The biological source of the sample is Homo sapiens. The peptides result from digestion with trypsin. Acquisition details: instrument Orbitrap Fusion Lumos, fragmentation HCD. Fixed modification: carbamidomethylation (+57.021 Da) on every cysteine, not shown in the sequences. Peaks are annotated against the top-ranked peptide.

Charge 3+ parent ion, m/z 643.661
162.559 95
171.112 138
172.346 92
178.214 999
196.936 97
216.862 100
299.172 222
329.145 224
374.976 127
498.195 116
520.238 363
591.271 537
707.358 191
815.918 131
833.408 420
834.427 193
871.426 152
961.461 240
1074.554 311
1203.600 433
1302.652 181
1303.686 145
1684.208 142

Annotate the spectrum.
y4 (520.238), y5 +A (591.271), y6 +K(+114.04) (833.408), y7 +Q (961.461), y8 +L (1074.554), y9 +E (1203.600), y10 +V (1302.652), y13^2 +EAQ (815.918), b2 +GI (171.112), b3 +Q (299.172), y11-NH3^2 (707.358), y14-NH3^2 (871.426), internal QEA (329.145)

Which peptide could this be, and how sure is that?
1. GIQEAQVELQK(+114.04)ASEER	secure, 99%